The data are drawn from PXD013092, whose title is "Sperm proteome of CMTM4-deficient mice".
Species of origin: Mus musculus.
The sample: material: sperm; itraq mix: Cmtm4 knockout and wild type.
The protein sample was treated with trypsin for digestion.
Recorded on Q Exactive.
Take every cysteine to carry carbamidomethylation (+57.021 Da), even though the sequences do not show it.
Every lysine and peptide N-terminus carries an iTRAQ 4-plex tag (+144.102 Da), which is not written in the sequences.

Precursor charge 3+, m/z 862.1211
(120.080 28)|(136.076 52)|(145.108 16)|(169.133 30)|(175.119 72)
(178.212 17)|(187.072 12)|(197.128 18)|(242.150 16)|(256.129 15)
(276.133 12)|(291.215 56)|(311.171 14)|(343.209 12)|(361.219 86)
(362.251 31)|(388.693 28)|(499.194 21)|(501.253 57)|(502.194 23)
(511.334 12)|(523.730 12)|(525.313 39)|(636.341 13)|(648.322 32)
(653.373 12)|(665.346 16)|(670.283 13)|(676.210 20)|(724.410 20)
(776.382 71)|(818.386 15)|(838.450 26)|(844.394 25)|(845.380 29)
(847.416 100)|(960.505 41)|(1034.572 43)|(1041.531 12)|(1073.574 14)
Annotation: {"291.215": "y1", "362.251": "y2", "525.313": "y3", "653.373": "y4", "724.410": "y5", "838.450": "y6", "1034.572": "y8", "501.253": "b3", "648.322": "b4", "776.382": "b5", "847.416": "b6", "960.505": "b7", "1073.574": "b8", "636.341": "y4-NH3", "169.133": "internal-PV-CO", "187.072": "internal-AD", "197.128": "internal-PV", "242.150": "internal-LQ", "276.133": "internal-QF", "311.171": "internal-PVN", "120.080": "imm(F)", "136.076": "imm(Y)", "145.108": "intact tag"}
Best match: NNQFQALLQYADPVNAQYAK (secure, 99%)
Mods: only the fixed ones
Cleavages seen: 13 of 19
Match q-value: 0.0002
Source protein: Polypyrimidine tract-binding protein 3 (Ptbp3, Q8BHD7)
Organism: Mus musculus
Neutral mass: 2583.341 Da